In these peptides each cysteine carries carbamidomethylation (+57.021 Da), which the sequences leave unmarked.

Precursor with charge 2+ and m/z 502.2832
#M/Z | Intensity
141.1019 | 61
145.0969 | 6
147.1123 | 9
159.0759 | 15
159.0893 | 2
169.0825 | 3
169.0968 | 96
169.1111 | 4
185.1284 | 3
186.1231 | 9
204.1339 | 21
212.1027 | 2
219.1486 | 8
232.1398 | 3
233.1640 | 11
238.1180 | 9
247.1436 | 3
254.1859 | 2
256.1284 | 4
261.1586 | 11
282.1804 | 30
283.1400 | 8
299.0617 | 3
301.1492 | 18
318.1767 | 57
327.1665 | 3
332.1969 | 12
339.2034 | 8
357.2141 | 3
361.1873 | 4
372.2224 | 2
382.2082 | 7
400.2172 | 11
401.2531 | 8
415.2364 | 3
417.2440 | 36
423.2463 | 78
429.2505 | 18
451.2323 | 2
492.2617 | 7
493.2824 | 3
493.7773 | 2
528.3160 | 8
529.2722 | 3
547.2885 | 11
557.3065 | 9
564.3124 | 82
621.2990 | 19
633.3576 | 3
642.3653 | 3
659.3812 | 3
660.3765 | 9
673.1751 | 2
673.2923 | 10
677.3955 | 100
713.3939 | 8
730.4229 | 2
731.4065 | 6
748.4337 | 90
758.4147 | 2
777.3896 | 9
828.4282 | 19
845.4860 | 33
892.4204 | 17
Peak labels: 147.1123 = y1, 204.1339 = y2, 318.1767 = y3, 417.2440 = y4, 564.3124 = y5, 677.3955 = y6, 339.2034 = y6^2, 748.4337 = y7, 845.4860 = y8, 423.2463 = y8^2, 159.0759 = b2, 256.1284 = b3, 327.1665 = b4, 186.1231 = y2-H2O, 301.1492 = y3-NH3, 400.2172 = y4-NH3, 547.2885 = y5-NH3, 731.4065 = y7-NH3, 238.1180 = b3-H2O, 141.1019 = int. PA-CO, 169.0968 = int. PA, 185.1284 = int. AI, 219.1486 = int. FV-CO, 233.1640 = int. IF-CO, 247.1436 = int. FV, 261.1586 = int. IF, 282.1804 = int. PAI, 332.1969 = int. AIF, 361.1873 = int. FVN, 429.2505 = int. PAIF, 528.3160 = int. PAIFV
First choice: GTPAIFVNGK, probability 0.99
Theoretical neutral mass: 1002.5498 Da
Mass error: +2.0 ppm
Matched intensity: 82%
Source protein: Fused vitamin K epoxide reductase/thioredoxin (B9G79_08610, A0A1Z3N884)
Protein positions: 373-382
Stretches of unproven order: G1-T2

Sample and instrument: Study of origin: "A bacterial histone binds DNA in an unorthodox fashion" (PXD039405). Sample conditions: organism: Bdellovibrio bacteriovorus; material: cells; extract: whole cell extract; method: Q Exactive, HCD, 120 min gradient. Digestion enzyme: trypsin. Method used for fragmentation: HCD.